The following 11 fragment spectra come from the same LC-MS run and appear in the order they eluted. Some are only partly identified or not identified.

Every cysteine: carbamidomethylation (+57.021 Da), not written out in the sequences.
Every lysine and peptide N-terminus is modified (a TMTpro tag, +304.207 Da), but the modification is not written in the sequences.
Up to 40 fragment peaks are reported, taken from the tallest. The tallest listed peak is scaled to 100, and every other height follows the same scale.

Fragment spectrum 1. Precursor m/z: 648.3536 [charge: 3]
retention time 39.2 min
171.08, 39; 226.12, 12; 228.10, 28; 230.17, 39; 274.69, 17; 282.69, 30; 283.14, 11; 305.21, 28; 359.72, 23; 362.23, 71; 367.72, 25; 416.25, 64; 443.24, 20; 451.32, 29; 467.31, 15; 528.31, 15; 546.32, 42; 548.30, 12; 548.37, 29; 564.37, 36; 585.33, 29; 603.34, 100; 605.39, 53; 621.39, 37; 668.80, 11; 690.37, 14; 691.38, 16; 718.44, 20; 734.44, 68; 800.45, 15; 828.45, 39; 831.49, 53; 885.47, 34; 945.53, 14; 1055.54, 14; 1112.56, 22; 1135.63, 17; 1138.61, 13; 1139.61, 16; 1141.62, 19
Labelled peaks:
y(1) +K	451.32
y(2) +P[Oxidation]	564.37
y(2)^2	282.69
y(3) +G	621.39
y(4) +P[Oxidation]	734.44
y(4)^2	367.72
y(5) +P	831.49
y(5)^2	416.25
y(7) +GG	945.53
b(1) +G	362.23
b(3) +PS	546.32
b(4) +G	603.34
b(6) +PQ	828.45
b(7) +G	885.47
b(9) +P[Oxidation]G	1055.54
b(10) +G	1112.56
b(3)-18	528.31
b(4)-18	585.33
a(6)	800.45
GP[Oxidation] internal	171.08
PQ internal	226.12
GP[Oxidation]G internal	228.10
GPQ internal	283.14
tag ion	305.21
Candidate: GPSGPQGP[Oxidation]GGPP[Oxidation]GP[Oxidation]K, likely; GPSGPQGP[Oxidation]GGP[Oxidation]P[Oxidation]GPK, long shot
Precursor neutral mass: 1942.039 Da

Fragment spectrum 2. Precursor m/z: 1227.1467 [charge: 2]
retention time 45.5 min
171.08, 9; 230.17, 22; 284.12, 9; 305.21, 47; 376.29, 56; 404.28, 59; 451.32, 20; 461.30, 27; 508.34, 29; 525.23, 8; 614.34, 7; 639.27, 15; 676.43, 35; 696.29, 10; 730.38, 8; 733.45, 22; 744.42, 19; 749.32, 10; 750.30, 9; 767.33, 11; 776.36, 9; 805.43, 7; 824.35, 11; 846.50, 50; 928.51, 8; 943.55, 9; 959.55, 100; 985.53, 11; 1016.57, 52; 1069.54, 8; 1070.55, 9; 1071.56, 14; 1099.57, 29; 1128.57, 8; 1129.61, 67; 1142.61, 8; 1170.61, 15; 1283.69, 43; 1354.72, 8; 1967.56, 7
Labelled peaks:
y(1) +K	451.32
y(2) +G	508.34
y(4) +PA	676.43
y(5) +G	733.45
y(6) +P[Oxidation]	846.50
y(7) +P[Oxidation]	959.55
y(8) +G	1016.57
y(9) +P[Oxidation]	1129.61
y(11) +GP	1283.69
y(12) +A	1354.72
b(1) +V	404.28
b(2) +G	461.30
b(5) +P[Oxidation]P[Oxidation]G	744.42
b(7) +PS	928.51
b(8) +G	985.53
b(9) +N	1099.57
b(10) +A	1170.61
a(1)	376.29
a(10)	1142.61
GP[Oxidation] internal	171.08
GP[Oxidation]P[Oxidation] internal	284.12
P[Oxidation]P[Oxidation]GPSG internal	525.23
tag ion	305.21
Candidate: VGP[Oxidation]P[Oxidation]GPSGNAGPP[Oxidation]GP[Oxidation]P[Oxidation]GPAGK, likely
Precursor neutral mass: 2452.279 Da

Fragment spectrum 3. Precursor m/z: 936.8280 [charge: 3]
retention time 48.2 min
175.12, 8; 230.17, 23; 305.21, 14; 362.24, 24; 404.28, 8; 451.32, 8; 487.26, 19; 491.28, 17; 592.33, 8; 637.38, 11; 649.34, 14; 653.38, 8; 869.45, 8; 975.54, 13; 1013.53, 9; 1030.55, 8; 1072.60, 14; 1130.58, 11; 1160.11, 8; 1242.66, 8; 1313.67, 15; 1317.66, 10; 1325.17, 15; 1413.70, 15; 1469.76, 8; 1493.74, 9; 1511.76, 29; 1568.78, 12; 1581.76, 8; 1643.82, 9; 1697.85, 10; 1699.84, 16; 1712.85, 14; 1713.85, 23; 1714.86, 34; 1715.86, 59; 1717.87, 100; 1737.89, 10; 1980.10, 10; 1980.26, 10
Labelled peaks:
y(1) +K	451.32
y(3) +GE	637.38
y(7)	975.54
y(8) +P	1072.60
y(10) +P[Oxidation]G	1242.66
b(1) +G	362.24
b(2) +E	491.28
b(3) +T	592.33
b(4) +G	649.34
b(8)	1030.55
b(11) +PGE	1313.67
b(13) +VG	1469.76
b(8)-17	1013.53
tag ion	305.21
Candidate: GETGPAGRPGEVGPP[Oxidation]GPP[Oxidation]GPAGEK, long shot
Precursor neutral mass: 2807.462 Da

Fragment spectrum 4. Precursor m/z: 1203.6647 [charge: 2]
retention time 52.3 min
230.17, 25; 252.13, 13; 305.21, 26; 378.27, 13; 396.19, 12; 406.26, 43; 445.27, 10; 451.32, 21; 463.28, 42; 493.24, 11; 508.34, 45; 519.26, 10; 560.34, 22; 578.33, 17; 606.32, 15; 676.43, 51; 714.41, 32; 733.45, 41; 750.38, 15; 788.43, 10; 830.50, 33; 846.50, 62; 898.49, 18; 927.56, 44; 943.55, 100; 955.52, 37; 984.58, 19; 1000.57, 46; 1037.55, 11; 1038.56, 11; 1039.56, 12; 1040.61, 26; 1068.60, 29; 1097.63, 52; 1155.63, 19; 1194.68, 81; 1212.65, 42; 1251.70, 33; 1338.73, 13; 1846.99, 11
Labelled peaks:
y(1) +K	451.32
y(2) +G	508.34
y(4) +PA	676.43
y(5) +G	733.45
y(6) +P	830.50
y(7) +P	927.56
y(8) +G	984.58
y(9) +P[Oxidation]	1097.63
y(10) +P	1194.68
y(11) +G	1251.70
y(12) +S	1338.73
y(18)	1846.99
b(1) +T	406.26
b(2) +G	463.28
b(3) +P	560.34
b(5) +PG	714.41
b(7) +PS	898.49
b(8) +G	955.52
b(9) +I	1068.60
b(10) +S	1155.63
b(11) +G	1212.65
b(2)-18	445.27
a(1)	378.27
a(9)	1040.61
GPP internal	252.13
PGPSG internal	396.19
PPGPSG internal	493.24
PP[Oxidation]GPPG internal	519.26
tag ion	305.21
Candidate: TGPPGPSGISGPP[Oxidation]GPPGPAGK, toss-up; TGPPGPSGISGPPGPP[Oxidation]GPAGK, long shot
Precursor neutral mass: 2405.315 Da

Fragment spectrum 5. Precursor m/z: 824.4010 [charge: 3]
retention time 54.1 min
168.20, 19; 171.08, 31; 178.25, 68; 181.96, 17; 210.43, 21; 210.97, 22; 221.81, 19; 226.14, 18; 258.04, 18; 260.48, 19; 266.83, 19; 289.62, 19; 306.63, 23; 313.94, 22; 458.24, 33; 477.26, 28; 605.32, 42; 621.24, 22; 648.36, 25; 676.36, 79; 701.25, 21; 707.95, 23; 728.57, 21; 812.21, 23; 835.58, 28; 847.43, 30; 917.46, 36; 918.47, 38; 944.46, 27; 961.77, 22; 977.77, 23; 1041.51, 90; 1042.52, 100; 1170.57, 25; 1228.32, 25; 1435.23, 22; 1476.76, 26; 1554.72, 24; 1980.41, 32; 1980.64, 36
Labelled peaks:
y(4)	458.24
y(9)	944.46
y(10) +P	1041.51
y(16)	1554.72
b(2) +GD	477.26
b(4) +AG	605.32
b(5) +A	676.36
b(8) +P[Oxidation]GA	917.46
a(5)	648.36
b(8)+i	918.47
y(10)+i	1042.52
Candidate: GDAGAP[Oxidation]GAP[Oxidation]GSQGAPGLQGMPGER, toss-up
Precursor neutral mass: 2470.181 Da

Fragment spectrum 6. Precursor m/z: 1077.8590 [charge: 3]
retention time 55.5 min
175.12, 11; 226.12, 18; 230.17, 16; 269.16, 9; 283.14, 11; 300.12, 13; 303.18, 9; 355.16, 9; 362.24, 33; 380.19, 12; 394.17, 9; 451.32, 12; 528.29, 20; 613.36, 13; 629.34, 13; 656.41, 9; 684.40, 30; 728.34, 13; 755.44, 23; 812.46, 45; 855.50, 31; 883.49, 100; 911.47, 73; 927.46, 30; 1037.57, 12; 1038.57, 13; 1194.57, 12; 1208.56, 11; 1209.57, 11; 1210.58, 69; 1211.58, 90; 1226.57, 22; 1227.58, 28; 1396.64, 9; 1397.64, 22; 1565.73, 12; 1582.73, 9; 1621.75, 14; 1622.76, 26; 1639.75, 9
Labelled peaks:
y(1) +R	175.12
y(3) +GA	303.18
y(6) +GPA	528.29
y(7) +T	629.34
y(10) +PGQ	911.47
y(13) +P[Oxidation]GE	1210.58
y(15) +GE	1396.64
y(18) +GPA	1621.75
b(1) +G	362.24
b(4) +PPG	613.36
b(5) +A	684.40
b(6) +A	755.44
b(7) +G	812.46
b(8) +A	883.49
b(10) +PG	1037.57
a(5)	656.41
a(8)	855.50
PGA internal	226.12
QGP internal	283.14
GEP[Oxidation] internal	300.12
PAGE internal	355.16
b(10)+i	1038.57
y(13)+i	1211.58
y(18)+i	1622.76
Candidate: GPPGAAGAPGP[Oxidation]QGFQGPAGEP[Oxidation]GEPGQTGPAGAR, long shot; GPPGAAGAP[Oxidation]GPQGFQGPAGEP[Oxidation]GEPGQTGPAGAR, long shot
Precursor neutral mass: 3230.555 Da

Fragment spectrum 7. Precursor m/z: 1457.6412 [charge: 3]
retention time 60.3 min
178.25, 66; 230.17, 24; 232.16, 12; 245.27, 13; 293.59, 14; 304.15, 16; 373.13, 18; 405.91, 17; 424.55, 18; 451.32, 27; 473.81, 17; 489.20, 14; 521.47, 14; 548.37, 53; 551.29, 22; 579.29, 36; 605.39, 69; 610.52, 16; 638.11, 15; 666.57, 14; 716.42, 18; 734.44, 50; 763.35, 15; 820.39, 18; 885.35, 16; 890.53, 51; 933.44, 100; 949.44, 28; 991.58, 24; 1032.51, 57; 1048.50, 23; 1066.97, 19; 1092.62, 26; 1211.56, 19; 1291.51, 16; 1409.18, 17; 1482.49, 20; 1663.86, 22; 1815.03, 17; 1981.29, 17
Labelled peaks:
y(1) +K	451.32
y(2) +P	548.37
y(3) +G	605.39
y(4) +E	734.44
y(6) +GV	890.53
y(7) +T	991.58
y(8) +T	1092.62
b(2) +NC	579.29
b(5) +P[Oxidation]GA	820.39
b(6) +E	949.44
b(7) +V	1048.50
y(4)-18	716.42
a(2)	551.29
DQE internal	373.13
Candidate: NCP[Oxidation]GAEVPEGECCPVCPDGSESPTDQETTGVEGPK, long shot
Precursor neutral mass: 4369.902 Da

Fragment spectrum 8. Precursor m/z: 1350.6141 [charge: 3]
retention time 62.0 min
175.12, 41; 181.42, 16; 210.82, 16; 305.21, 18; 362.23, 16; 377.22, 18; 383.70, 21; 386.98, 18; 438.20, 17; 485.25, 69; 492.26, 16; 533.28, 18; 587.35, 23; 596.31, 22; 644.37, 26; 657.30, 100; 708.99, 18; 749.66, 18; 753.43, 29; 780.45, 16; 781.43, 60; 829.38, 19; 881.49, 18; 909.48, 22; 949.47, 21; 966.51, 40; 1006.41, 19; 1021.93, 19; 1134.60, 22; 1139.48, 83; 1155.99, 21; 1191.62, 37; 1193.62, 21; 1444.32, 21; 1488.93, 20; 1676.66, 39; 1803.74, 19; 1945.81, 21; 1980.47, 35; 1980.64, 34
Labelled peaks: none
Candidate: unknown
Precursor neutral mass: 4048.820 Da

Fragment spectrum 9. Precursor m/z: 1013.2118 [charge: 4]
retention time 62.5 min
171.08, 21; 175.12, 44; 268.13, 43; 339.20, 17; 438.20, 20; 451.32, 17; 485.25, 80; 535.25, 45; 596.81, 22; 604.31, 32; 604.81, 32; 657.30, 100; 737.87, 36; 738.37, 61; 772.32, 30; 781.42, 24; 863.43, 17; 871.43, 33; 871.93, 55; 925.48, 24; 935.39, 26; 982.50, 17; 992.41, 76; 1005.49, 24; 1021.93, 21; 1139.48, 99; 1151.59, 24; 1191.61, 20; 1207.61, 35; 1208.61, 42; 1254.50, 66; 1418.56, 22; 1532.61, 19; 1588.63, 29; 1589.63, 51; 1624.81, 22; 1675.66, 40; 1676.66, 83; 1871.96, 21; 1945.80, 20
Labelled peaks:
y(1) +R	175.12
y(3) +FY	485.25
y(5) +GD	657.30
y(6) +D	772.32
y(7) +Y	935.39
y(8) +G	992.41
y(9) +F	1139.48
y(10) +D	1254.50
y(14)	1588.63
y(15) +S	1675.66
b(6)	925.48
b(7) +G	982.50
b(10) +PAG	1207.61
b(10)^2	604.31
b(13)^2 +PP[Oxidation]G	737.87
b(16)^2 +PP[Oxidation]G	871.43
P[Oxidation]G internal	171.08
GPP[Oxidation] internal	268.13
P[Oxidation]GPP[Oxidation]G internal	438.20
PP[Oxidation]GPP[Oxidation]G internal	535.25
b(10)^2+i	604.81
b(13)^2+i	738.37
b(16)^2+i	871.93
b(10)+i	1208.61
y(14)+i	1589.63
Candidate: GP[Oxidation]QGHQGPAGPP[Oxidation]GPP[Oxidation]GP[Oxidation]P[Oxidation]GPPGVSGGGYDFGYDGDFYR, long shot; GP[Oxidation]QGHQGPAGPP[Oxidation]GP[Oxidation]PGPP[Oxidation]GPP[Oxidation]GVSGGGYDFGYDGDFYR, long shot; GP[Oxidation]QGHQGPAGPP[Oxidation]GPPGP[Oxidation]P[Oxidation]GPP[Oxidation]GVSGGGYDFGYDGDFYR, long shot
Precursor neutral mass: 4048.818 Da

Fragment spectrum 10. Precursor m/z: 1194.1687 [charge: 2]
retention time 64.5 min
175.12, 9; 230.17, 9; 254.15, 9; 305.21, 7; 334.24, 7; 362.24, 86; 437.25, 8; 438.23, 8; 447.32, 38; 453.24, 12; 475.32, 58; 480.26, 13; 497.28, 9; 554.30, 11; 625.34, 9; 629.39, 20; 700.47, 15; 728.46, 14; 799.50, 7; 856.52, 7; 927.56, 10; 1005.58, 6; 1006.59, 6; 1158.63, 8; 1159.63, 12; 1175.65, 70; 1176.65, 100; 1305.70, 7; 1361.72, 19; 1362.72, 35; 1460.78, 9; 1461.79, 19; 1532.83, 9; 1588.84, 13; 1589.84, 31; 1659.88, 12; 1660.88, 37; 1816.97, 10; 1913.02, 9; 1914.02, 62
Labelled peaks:
y(1) +R	175.12
y(5)	497.28
y(6) +G	554.30
y(7) +A	625.34
y(11)	1005.58
y(13) +P[Oxidation]G	1175.65
y(15) +GE	1361.72
y(16) +V	1460.78
y(18) +GA	1588.84
y(19) +A	1659.88
y(22) +PGV	1913.02
b(1) +G	362.24
b(2) +L	475.32
b(4) +PG	629.39
b(5) +V	728.46
b(6) +A	799.50
b(7) +G	856.52
b(8) +A	927.56
y(5)-17	480.26
y(13)-17	1158.63
a(1)	334.24
a(2)	447.32
a(5)	700.47
PGV internal	254.15
P[Oxidation]GPLG internal	438.23
PGVAGA internal	453.24
tag ion	305.21
y(11)+i	1006.59
y(13)-17+i	1159.63
y(13)+i	1176.65
Candidate: GLPGVAGAVGEP[Oxidation]GPLGIAGPPGAR, likely
Precursor neutral mass: 2386.323 Da

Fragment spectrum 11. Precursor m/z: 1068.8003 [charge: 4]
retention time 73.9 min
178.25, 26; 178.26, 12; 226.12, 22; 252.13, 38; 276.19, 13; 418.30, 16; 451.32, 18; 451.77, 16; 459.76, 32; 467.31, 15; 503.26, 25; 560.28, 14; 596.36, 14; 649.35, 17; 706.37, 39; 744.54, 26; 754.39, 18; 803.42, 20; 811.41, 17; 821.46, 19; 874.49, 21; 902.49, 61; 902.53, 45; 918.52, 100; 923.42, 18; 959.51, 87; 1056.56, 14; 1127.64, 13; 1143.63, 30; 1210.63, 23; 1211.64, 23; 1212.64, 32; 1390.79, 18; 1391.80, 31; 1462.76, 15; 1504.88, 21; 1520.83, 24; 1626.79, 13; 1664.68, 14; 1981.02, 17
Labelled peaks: none
Candidate: no confident match
Precursor neutral mass: 4271.172 Da

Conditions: In terms of species, the sample is from Homo sapiens. Experimental condition: strain: IMR-90; material: lung fibroblast culture supernatant (secretome); method: TMT multiplexed, Orbitrap Fusion Lumos; extract: tryptic peptides. The digestion used trypsin.